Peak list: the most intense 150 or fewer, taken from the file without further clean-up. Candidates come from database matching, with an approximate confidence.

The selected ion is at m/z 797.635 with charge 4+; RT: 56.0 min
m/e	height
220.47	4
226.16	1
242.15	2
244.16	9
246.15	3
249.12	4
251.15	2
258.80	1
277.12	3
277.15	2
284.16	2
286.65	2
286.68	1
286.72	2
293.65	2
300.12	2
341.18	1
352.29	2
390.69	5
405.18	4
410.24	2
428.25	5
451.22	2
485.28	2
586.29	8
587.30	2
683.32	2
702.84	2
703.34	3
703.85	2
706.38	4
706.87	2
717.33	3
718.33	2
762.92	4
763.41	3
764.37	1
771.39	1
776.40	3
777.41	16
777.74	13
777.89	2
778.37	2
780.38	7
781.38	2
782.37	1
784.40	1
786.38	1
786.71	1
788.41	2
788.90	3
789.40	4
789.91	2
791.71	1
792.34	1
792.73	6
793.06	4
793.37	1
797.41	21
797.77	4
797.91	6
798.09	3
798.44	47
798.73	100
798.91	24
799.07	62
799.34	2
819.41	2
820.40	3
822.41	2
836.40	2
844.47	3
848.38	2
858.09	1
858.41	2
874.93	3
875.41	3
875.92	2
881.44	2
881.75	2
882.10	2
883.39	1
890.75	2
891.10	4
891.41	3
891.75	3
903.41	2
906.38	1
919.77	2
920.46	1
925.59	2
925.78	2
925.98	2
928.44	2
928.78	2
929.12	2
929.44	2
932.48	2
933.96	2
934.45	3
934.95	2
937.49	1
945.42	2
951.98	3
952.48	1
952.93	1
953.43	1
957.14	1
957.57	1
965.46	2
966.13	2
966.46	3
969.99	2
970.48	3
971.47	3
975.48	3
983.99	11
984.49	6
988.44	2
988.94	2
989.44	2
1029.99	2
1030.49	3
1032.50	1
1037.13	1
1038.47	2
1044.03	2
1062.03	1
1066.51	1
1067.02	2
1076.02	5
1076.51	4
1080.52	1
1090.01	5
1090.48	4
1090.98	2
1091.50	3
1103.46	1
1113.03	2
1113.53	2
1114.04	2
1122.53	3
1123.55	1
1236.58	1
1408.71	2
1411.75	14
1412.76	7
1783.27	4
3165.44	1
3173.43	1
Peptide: FEQIYLSKPTHWERDGAPSPMMPNEAR
Assignment confidence: 90%
PTMs: none
Calculated monoisotopic mass: 3186.5015 Da
Organism: Homo sapiens
Precursor neutral mass: 3186.511 Da
Stretches of unproven order: F1-E2, L6-S7, P9-A17, P18-S19, P23-E25, A26-R27
Assignments: 246.15 = y2 | 249.12 = a2 | 277.12 = b2 | 293.65 = y5^2+ | 405.18 = b3 | 586.29 = y5 | 587.30 = y5 isotope | 717.33 = y6 | 718.33 = y6 isotope | 776.40 = b6-H2O | 793.37 = p-NH3^4+ | 836.40 = y22^3+ | 848.38 = y7 | 881.44 = b7 | 890.75 = y23^3+ | 928.44 = y24^3+ | 928.78 = y24^3+ isotope | 945.42 = y8 | 1029.99 = b17^2+ | 1030.49 = b17^2+ isotope | 1090.01 = y19^2+ | 1113.03 = b19-H2O^2+ | 1113.53 = b19-H2O^2+ isotope

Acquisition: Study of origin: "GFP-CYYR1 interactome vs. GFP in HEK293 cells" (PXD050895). Sample: Homo sapiens. Experimental condition: strain: HEK293; material: cell lysate; extract: GFP-Trap affinity pull-down. Proteolytic enzyme: trypsin. The fragmentation method was HCD, and the measurements were made on Q Exactive HF-X.